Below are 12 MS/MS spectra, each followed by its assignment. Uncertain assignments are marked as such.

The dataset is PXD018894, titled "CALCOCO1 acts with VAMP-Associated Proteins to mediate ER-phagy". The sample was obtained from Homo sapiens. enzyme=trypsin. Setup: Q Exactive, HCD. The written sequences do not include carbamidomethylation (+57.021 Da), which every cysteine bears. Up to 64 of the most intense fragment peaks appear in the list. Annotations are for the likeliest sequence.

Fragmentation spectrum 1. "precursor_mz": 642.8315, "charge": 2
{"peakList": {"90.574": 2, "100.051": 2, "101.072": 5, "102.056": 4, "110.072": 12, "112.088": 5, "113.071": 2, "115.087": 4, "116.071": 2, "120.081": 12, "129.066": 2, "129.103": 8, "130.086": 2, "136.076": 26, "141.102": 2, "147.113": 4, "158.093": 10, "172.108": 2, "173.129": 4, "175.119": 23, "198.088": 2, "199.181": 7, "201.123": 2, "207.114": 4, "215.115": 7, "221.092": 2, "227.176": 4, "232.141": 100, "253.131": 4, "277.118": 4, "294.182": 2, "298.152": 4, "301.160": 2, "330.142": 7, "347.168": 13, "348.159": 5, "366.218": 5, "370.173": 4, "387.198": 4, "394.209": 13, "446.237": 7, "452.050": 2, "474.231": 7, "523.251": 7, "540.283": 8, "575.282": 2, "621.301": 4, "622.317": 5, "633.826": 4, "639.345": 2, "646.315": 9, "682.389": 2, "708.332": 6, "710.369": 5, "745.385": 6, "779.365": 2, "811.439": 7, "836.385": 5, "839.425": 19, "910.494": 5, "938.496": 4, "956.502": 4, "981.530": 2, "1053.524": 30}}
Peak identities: nothing assigned
Peptide call: unidentified

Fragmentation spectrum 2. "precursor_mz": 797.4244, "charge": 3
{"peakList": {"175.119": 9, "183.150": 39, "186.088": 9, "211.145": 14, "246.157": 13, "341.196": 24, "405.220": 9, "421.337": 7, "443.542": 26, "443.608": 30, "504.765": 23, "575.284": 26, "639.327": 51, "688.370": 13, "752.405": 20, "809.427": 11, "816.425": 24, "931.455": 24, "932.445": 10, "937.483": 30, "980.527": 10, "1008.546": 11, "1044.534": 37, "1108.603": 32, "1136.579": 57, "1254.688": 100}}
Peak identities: 175.119: y1; 183.150: internal-PI-CO; 186.088: internal-GQ; 211.145: internal-PI; 246.157: y2; 341.196: b3; 405.220: b8^2; 504.765: b10^2; 575.284: y5; 639.327: b6; 688.370: y6; 752.405: b7; 809.427: b8; 816.425: y7; 931.455: y8; 937.483: b9; 1008.546: b19^2; 1044.534: y9; 1136.579: b11; 1254.688: y11
Peptide call: [+27.9949]-VGRPSNIGQAQPIIDQLAEEAR
How sure: good, 85%
Close rivals: none of these, speculative, 15%

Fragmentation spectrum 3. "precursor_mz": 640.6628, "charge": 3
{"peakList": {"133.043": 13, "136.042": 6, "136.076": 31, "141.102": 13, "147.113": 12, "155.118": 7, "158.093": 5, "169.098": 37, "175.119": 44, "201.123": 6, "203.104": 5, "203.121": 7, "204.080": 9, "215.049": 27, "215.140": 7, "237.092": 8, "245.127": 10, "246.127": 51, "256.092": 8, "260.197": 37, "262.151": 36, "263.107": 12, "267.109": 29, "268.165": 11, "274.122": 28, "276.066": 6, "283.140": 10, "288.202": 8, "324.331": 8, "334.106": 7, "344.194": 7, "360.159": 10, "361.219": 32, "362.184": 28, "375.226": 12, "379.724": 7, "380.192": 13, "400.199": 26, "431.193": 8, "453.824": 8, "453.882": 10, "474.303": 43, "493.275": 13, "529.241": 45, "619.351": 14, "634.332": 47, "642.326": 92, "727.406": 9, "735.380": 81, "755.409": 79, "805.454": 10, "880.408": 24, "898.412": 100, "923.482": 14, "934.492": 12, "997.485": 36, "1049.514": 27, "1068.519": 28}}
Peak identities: 133.043: imm(C(cam)); 136.076: imm(Y); 141.102: internal-PA-CO; 158.093: y1-NH3; 169.098: internal-PA; 175.119: y1; 245.127: b2-H2O; 246.127: internal-CI-CO; 262.151: y2; 263.107: internal-VM[+31.9898]; 267.109: internal-HE; 268.165: internal-PAV; 274.122: internal-CI; 344.194: y3-NH3; 361.219: y3; 362.184: internal-HEL-H2O; 380.192: internal-HEL; 400.199: b3; 431.193: internal-PAVM[+31.9898]; 474.303: y4; 493.275: internal-HELI; 529.241: b4; 634.332: y5; 642.326: b5; 735.380: y6; 755.409: b6; 880.408: y7-H2O; 898.412: y7; 997.485: y8; 1068.519: y9
Peptide call: YVHELIPAVM[+31.9898]TCIVSR
How sure: good, 90%

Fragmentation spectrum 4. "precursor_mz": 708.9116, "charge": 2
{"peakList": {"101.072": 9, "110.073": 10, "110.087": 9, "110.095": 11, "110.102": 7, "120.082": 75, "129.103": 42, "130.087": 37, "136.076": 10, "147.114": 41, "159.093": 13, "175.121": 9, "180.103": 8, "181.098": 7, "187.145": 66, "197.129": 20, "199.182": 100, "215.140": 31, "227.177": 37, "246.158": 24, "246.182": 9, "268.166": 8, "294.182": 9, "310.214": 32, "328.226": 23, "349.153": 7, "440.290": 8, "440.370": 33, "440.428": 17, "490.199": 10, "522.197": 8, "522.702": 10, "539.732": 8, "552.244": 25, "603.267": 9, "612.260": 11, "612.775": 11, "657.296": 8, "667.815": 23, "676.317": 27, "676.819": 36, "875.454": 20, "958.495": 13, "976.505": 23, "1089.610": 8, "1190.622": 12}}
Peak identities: 120.082: imm(F); 129.103: y1-H2O; 130.087: y1-NH3; 147.114: y1; 187.145: internal-IT-CO; 197.129: internal-IT-H2O; 199.182: a2; 215.140: internal-IT; 227.177: b2; 294.182: y2; 310.214: b3-H2O; 328.226: b3; 875.454: y8; 958.495: y9-H2O; 976.505: y9; 1089.610: y10; 1190.622: y11
Peptide call: IITLTGPT[+27.9949]NAIFK
How sure: fair, 80%
Close rivals: none of these, speculative, 20%

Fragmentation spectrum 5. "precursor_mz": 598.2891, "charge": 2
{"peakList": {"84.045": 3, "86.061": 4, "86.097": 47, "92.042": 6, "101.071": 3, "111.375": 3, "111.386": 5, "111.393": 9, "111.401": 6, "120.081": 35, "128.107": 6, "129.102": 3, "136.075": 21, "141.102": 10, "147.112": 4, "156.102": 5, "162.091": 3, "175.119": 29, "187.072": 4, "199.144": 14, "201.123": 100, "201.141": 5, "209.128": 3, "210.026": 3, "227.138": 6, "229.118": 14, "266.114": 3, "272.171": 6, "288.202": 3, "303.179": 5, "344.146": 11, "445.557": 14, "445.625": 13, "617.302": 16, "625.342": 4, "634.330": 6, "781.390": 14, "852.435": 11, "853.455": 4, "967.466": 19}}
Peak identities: 84.045: imm(Q-NH3); 86.097: imm(L/I); 101.071: imm(Q); 120.081: imm(F); 175.119: y1; 187.072: internal-DA; 201.123: a2; 229.118: b2; 303.179: y2; 344.146: b3; 617.302: y4-NH3; 634.330: y4; 781.390: y5; 852.435: y6; 967.466: y7
Peptide call: DIDAFW[+31.9898]LQR
How sure: good, 90%

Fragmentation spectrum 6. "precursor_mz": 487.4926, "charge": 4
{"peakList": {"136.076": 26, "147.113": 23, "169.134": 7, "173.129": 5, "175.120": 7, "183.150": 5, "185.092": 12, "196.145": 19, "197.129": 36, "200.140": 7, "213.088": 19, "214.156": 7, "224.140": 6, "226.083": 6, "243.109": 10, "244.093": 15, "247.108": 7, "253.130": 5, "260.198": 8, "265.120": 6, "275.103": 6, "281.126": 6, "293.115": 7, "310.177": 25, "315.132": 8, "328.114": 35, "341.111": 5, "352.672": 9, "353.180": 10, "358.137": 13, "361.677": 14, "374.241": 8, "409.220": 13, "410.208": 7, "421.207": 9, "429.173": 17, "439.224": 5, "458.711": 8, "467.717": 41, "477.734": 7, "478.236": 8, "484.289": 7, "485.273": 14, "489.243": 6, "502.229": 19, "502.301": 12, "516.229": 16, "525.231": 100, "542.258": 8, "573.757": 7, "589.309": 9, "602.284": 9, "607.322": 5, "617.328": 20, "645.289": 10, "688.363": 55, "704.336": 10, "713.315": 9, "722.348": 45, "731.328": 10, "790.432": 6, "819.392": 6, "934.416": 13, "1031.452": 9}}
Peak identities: 147.113: y1; 185.092: internal-DP-CO; 213.088: internal-DP; 243.109: internal-QN; 244.093: internal-DQ; 253.130: a2; 260.198: y2; 281.126: b2; 315.132: internal-ADQ; 328.114: internal-DPD; 352.672: b6-H2O^2; 358.137: internal-DQN; 361.677: b6^2; 374.241: y3; 409.220: b3; 410.208: b7^2; 429.173: internal-ADQN; 458.711: b8-H2O^2; 467.717: b8^2; 484.289: y4-H2O; 485.273: y4-NH3; 489.243: b4-NH3; 502.301: y4; 516.229: b9-H2O^2; 525.231: b9^2; 573.757: b10^2; 589.309: b5-H2O; 607.322: b5; 617.328: y5; 688.363: y6; 704.336: b6-H2O; 722.348: b6; 819.392: b7; 1031.452: b9-H2O
Peptide call: HE[+14.0157]KPTDPDDPLADQNIK
How sure: good, 85%
Close rivals: none of these, speculative, 15%

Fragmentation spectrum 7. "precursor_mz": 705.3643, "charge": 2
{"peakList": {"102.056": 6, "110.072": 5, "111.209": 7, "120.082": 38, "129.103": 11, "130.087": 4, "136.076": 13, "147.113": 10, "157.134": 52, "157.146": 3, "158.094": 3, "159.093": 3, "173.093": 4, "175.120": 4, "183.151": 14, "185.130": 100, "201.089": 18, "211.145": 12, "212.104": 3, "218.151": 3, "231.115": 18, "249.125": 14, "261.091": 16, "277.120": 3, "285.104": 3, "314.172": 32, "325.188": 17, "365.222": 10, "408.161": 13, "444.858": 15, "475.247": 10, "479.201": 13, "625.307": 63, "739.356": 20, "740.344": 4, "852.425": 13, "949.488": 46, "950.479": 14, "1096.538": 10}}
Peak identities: 102.056: imm(E); 120.082: imm(F); 129.103: y1-H2O; 130.087: y1-NH3; 147.113: y1; 157.134: a2; 173.093: internal-AE-CO; 183.151: internal-PL-CO; 185.130: b2; 201.089: internal-AE; 211.145: internal-PL; 218.151: y2; 249.125: internal-EF-CO; 261.091: internal-P[+15.9949]M[+15.9949]; 277.120: internal-EF; 314.172: b3; 325.188: internal-PLN; 365.222: y3; 408.161: internal-P[+15.9949]M[+15.9949]F; 475.247: y8^2; 479.201: internal-P[+15.9949]M[+15.9949]FA; 625.307: y5; 739.356: y6; 852.425: y7; 949.488: y8
Peptide call: IAEFPLNP[+15.9949]M[+15.9949]FAK
How sure: good, 90%

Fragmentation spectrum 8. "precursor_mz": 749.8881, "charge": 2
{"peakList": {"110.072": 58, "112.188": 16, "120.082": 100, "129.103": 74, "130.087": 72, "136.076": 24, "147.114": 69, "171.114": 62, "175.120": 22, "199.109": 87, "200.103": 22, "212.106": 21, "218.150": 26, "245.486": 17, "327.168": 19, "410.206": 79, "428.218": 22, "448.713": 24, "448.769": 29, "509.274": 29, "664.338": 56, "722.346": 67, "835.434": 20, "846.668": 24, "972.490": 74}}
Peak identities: 110.072: imm(H); 120.082: imm(F); 129.103: y1-H2O; 130.087: y1-NH3; 147.114: y1; 171.114: a2; 199.109: b2; 218.150: y2; 327.168: b3; 410.206: b4-H2O; 428.218: b4; 509.274: b5-H2O; 664.338: b6; 722.346: y6; 835.434: y7; 972.490: y8
Peptide call: [+27.9949]-GLQTVHINENFAK
How sure: good, 85%
Close rivals: none of these, speculative, 15%

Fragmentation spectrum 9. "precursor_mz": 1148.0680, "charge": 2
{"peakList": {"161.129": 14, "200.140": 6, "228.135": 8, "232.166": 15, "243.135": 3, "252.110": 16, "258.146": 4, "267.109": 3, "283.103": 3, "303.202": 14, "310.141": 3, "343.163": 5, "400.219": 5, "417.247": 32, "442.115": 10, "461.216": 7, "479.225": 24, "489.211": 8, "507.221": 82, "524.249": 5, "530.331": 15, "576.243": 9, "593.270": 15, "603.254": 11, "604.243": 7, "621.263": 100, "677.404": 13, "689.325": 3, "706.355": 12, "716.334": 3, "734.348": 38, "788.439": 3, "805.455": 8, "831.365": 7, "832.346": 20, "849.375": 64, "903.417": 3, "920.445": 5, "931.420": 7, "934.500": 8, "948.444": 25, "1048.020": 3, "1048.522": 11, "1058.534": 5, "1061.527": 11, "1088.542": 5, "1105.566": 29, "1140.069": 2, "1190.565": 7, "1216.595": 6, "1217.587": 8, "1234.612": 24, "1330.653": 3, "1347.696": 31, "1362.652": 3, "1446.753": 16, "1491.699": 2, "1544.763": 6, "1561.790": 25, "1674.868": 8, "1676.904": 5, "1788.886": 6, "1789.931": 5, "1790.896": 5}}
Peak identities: 603.254: b6-H2O; 621.263: b6; 716.334: b7-H2O; 734.348: b7; 831.365: b8-NH3; 948.444: y7-NH3; 1061.527: y8-NH3; 1217.587: b12; 1330.653: b13; 1544.763: y13-NH3; 1561.790: y13; 1674.868: y14
Peptide call: GAESIM[+31.9898]LNLAGQLIMM[+15.9949]QRDR
How sure: speculative, 15%
Close rivals: GAESIM[+31.9898]LNLAGQLIM[+15.9949]MQRDR, speculative, 15%; none of these, fair, 70%

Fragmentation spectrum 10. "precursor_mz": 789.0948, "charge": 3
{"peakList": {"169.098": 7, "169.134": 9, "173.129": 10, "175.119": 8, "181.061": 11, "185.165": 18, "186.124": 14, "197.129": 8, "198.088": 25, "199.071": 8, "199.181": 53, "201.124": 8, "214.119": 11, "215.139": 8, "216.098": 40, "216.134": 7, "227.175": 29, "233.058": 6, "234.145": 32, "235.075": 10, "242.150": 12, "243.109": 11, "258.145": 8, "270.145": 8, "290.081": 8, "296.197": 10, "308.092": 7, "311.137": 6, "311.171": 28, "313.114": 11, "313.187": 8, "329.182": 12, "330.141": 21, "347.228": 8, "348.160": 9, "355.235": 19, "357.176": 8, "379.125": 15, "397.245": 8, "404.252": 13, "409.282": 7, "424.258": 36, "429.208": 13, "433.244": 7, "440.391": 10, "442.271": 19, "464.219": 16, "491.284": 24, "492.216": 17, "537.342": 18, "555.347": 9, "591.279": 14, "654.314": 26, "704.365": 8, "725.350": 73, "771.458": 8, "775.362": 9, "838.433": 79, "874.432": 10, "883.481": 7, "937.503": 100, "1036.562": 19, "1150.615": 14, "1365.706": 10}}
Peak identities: 173.129: internal-SI-CO; 186.124: internal-NV-CO; 197.129: internal-IT-H2O; 198.088: internal-QS-H2O; 199.181: a2; 201.124: internal-SI; 214.119: internal-NV; 215.139: internal-IT; 216.098: internal-QS; 216.134: y2-H2O; 227.175: b2; 234.145: y2; 235.075: internal-AM[+31.9898]; 242.150: internal-IQ; 243.109: internal-QN; 258.145: internal-SGI; 290.081: internal-M[+31.9898]SG-H2O; 308.092: internal-M[+31.9898]SG; 311.171: internal-IQS-H2O; 313.187: internal-NVV; 329.182: internal-IQS; 330.141: internal-SQN; 347.228: y3; 348.160: internal-IAM[+31.9898]; 355.235: b3; 404.252: y4; 424.258: b4-H2O; 429.208: internal-VSQN; 442.271: b4; 491.284: y5; 537.342: b5-H2O; 555.347: b5; 654.314: y6; 725.350: y7; 838.433: y8; 883.481: b9-H2O; 937.503: y9; 1036.562: y10; 1150.615: y11; 1365.706: y13
Peptide call: LIQSITGTSVSQNVVIAM[+31.9898]SGISK
How sure: good, 90%

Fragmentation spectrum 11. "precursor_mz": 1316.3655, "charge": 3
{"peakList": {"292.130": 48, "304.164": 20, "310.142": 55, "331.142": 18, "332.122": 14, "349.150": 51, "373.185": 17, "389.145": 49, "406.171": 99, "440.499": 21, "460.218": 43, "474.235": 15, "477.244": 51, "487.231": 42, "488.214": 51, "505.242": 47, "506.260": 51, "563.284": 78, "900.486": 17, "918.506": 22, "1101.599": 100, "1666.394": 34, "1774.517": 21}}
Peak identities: 292.130: y2-H2O; 304.164: internal-FGV; 310.142: y2; 331.142: b3-H2O; 332.122: b3-NH3; 349.150: b3; 389.145: b4-NH3; 406.171: b4; 477.244: a5; 487.231: b5-H2O; 488.214: b5-NH3; 505.242: b5; 506.260: y4; 563.284: y5; 1101.599: y10
Peptide call: NSFGVIPSTPLAIHTPLM[+15.9949]PNQSIDVSLPLNTLGPVM[+31.9898]K
How sure: speculative, 35%
Close rivals: none of these, fair, 65%

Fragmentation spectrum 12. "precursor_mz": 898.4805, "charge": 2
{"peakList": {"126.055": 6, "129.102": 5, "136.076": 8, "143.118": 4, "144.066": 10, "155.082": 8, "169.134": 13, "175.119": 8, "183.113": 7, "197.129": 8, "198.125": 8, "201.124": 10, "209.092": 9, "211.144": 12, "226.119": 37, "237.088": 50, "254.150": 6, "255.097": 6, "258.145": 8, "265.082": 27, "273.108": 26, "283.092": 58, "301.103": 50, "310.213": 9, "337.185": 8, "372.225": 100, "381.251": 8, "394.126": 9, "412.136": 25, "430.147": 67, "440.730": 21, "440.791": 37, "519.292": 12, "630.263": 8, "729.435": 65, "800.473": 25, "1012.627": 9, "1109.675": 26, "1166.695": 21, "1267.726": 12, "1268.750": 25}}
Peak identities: 129.102: y1-H2O; 144.066: a1; 155.082: internal-GP; 169.134: internal-PV-CO; 183.113: internal-VT-H2O; 197.129: internal-PV; 198.125: internal-PQ-CO; 201.124: internal-VT; 211.144: internal-PL; 226.119: internal-PQ; 254.150: internal-GPV; 258.145: y2-NH3; 273.108: a2; 283.092: b2-H2O; 301.103: b2; 310.213: internal-PVI; 372.225: y3; 381.251: internal-PVIA; 412.136: b3-H2O; 430.147: b3; 519.292: y4; 630.263: b5; 729.435: y6; 800.473: y7; 1012.627: y9; 1109.675: y10; 1166.695: y11; 1267.726: y12
Peptide call: [+42.0106]-EEEVTGPVIAPLFPQK
How sure: good, 85%
Close rivals: none of these, speculative, 15%